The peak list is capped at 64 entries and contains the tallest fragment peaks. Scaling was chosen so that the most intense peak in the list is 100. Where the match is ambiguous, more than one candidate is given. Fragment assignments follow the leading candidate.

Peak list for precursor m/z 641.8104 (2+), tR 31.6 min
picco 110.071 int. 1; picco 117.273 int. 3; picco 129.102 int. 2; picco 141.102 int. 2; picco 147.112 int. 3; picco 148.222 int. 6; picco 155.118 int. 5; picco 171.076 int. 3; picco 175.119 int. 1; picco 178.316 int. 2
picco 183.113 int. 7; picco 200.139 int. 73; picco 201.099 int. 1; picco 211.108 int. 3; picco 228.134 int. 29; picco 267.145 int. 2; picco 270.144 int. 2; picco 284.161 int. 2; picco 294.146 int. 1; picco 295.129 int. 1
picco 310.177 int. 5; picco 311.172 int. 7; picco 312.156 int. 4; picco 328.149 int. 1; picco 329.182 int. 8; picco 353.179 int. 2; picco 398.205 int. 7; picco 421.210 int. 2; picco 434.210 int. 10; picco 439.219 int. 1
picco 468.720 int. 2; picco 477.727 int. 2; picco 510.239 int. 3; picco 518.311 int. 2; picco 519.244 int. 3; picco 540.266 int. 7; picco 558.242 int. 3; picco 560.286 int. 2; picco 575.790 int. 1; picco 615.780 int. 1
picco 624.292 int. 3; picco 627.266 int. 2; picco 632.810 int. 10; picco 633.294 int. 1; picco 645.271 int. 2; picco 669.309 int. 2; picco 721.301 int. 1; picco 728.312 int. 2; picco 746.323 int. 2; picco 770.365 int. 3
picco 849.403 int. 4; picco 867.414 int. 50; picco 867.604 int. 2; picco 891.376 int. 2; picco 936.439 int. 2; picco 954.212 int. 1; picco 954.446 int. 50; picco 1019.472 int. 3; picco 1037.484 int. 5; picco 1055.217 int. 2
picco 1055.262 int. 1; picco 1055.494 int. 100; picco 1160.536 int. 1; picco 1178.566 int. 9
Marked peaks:
mz,ion
147.112,y1 +K
310.177,y2 +Y
439.219,y3 +E
540.266,y4 +T
669.309,y5 +E
770.365,y6 +T
867.414,y7 +P
434.210,y7²⁺
954.446,y8 +S
477.727,y8²⁺
1055.494,y9 +T
228.134,b2 +NL
329.182,b3 +T
129.102,y1-H2O
421.210,y3-H2O
849.403,y7-H2O
936.439,y8-H2O
468.720,y8-H2O²⁺
1037.484,y9-H2O
519.244,y9-H2O²⁺
575.790,y10-H2O²⁺
211.108,b2-NH3
311.172,b3-H2O
312.156,b3-NH3
398.205,b4-H2O
200.139,a2
632.810,prec-H2O²⁺
633.294,prec-NH3²⁺
328.149,internal-PTE
558.242,internal-PTETE
721.301,internal-PTETEY
Leading candidate: NLTSPTETEYK
Conf.: 0.99
Other possibilities: none close
Formula: C55H87N13O22
Theoretical neutral mass: 1281.6089 Da
Precursor error: -2.0 ppm
Bonds covered: 9 of 10
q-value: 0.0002
Neutral mass: 1281.606 Da
Specificity: one end was not made by the enzyme
Order not shown by the fragments: N1-L2

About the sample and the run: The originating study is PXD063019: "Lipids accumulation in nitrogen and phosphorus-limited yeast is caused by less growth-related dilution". Species listed for the study: Yarrowia lipolytica and Rhodotorula toruloides. Sample conditions: strain: IFO0880; material: cells; method: label-free data-dependent acquisition, Orbitrap Fusion Lumos. Enzyme used for proteolysis: trypsin. The data were collected using HCD fragmentation.